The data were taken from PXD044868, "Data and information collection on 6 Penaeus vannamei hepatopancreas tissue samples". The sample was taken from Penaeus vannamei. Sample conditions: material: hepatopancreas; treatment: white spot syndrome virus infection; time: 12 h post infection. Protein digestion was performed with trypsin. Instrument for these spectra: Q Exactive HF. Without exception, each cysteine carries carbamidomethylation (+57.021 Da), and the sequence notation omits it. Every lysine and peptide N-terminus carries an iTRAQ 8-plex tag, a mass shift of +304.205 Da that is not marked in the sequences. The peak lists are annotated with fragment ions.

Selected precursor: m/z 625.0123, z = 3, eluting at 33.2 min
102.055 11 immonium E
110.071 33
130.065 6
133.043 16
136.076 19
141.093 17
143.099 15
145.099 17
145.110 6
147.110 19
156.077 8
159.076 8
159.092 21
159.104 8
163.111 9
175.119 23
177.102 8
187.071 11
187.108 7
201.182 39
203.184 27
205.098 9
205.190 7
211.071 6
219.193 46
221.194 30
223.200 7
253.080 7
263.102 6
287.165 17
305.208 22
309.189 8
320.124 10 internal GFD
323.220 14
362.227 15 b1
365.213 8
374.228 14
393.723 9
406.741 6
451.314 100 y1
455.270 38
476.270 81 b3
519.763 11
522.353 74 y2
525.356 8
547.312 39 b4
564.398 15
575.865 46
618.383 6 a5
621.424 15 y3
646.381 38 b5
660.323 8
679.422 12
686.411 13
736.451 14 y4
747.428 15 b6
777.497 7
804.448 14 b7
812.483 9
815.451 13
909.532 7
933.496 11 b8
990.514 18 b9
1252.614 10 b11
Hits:
- GGGAVTGEGFDVAK (prob. 99%)
Theoretical neutral mass: 1872.0203 Da; Mass error: -2.8 ppm; Explained intensity: 39%; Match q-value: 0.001; Protein: Developmentally-regulated GTP-binding protein 1 (C7M84_017562, A0A423SK15); Species: Penaeus vannamei; Measured neutral mass: 1872.015 Da